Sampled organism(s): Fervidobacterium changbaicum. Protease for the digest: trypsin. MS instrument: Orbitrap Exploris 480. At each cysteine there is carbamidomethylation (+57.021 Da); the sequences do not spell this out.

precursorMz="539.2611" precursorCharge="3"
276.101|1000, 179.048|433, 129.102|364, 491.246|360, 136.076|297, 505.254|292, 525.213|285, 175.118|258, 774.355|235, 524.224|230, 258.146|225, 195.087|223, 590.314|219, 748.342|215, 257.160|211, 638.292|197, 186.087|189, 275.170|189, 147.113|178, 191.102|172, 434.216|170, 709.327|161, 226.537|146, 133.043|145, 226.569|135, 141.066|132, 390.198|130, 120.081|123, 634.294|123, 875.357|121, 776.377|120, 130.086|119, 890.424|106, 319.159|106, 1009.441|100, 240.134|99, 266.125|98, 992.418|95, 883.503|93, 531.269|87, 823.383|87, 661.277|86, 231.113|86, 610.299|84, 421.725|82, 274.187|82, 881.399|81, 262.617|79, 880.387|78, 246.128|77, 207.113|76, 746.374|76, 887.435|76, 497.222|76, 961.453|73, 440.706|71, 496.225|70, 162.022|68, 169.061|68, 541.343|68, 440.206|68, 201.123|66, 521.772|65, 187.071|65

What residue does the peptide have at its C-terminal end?
Lysine (K)

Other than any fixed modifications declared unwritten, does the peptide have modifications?
No, none to report.

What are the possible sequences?
QFEHLANGEVTDQK, 99%

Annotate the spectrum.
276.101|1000 ?, 179.048|433 ?, 129.102|364 y1-H2O, 491.246|360 y4, 136.076|297 ?, 505.254|292 ?, 525.213|285 b4-NH3, 175.118|258 ?, 774.355|235 ?, 524.224|230 b4-H2O, 258.146|225 y2-NH3, 195.087|223 ?, 590.314|219 y5, 748.342|215 ?, 257.160|211 y2-H2O, 638.292|197 b5-NH3, 186.087|189 ?, 275.170|189 y2, 147.113|178 y1, 191.102|172 ?, 434.216|170 ?, 709.327|161 b6-NH3, 226.537|146 ?, 133.043|145 ?, 226.569|135 ?, 141.066|132 ?, 390.198|130 y3, 120.081|123 imm(F), 634.294|123 ?, 875.357|121 ?, 776.377|120 y7, 130.086|119 y1-NH3, 890.424|106 y8, 319.159|106 b5-H2O(2+), 1009.441|100 b9-NH3, 240.134|99 ?, 266.125|98 ?, 992.418|95 ?, 883.503|93 ?, 531.269|87 ?, 823.383|87 ?, 661.277|86 ?, 231.113|86 ?, 610.299|84 ?, 421.725|82 ?, 274.187|82 ?, 881.399|81 ?, 262.617|79 b4-H2O(2+), 880.387|78 b8-NH3, 246.128|77 y4(2+), 207.113|76 ?, 746.374|76 ?, 887.435|76 ?, 497.222|76 ?, 961.453|73 y9, 440.706|71 b8-NH3(2+), 496.225|70 ?, 162.022|68 ?, 169.061|68 ?, 541.343|68 ?, 440.206|68 b8-H2O(2+), 201.123|66 ?, 521.772|65 ?, 187.071|65 ?

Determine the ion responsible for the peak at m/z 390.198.
The identity of the m/z 390.198 peak is y3: the last 3 residues (DQK), charge 1+.

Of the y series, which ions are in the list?
y1, y2, y3, y4, y5, y7, y8 and y9.

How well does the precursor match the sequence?
Expected m/z 539.2619; deviation -1.4 ppm.